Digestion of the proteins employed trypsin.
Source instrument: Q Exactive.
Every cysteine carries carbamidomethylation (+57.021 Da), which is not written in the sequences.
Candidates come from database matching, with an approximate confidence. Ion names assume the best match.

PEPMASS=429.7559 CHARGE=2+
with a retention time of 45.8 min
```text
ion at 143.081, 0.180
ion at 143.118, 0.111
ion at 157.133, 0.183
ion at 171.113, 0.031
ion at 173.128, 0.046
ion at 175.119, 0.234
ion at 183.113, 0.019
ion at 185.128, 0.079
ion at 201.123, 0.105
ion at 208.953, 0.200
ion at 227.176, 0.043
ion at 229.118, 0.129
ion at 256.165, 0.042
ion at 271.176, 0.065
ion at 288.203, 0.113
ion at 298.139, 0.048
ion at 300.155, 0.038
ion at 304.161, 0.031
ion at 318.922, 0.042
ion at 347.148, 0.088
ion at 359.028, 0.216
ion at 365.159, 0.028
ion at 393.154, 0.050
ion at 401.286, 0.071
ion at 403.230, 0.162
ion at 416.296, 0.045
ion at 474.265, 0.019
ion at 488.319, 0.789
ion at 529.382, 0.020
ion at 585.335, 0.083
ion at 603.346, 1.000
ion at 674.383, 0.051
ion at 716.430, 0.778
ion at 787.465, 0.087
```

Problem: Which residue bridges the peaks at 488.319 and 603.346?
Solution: The interval measures 115.027 and matches aspartate (D), residue mass 115.027.

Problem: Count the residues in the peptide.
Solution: 8 residues long.

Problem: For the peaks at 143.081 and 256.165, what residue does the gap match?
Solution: The step is 113.084; leucine or isoleucine (L/I) has residue mass 113.084 and matches it.

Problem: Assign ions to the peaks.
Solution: y1 at 175.119, y2 at 288.203, y3 at 401.286, y4 at 488.319, y5 at 603.346, y6 at 716.430, y7 at 787.465, b2 at 143.081, b3 at 256.165, y2-NH3 at 271.176, y5-H2O at 585.335, int AL-CO at 157.133, int SI-CO at 173.128, int SI-H2O at 183.113, int AL at 185.128, int SI at 201.123, int II at 227.176, int LD at 229.118, int ALD at 300.155

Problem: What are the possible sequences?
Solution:
1. AALDSIIR (prob. 99%)

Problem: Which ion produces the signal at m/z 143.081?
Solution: The peak at m/z 143.081 comes from b2, that is, the first 2 residues (AA), charge 1+.

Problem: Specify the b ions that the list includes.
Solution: b2 and b3.

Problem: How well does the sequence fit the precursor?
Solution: By calculation the m/z is 429.7558, which means an error of +0.2 ppm.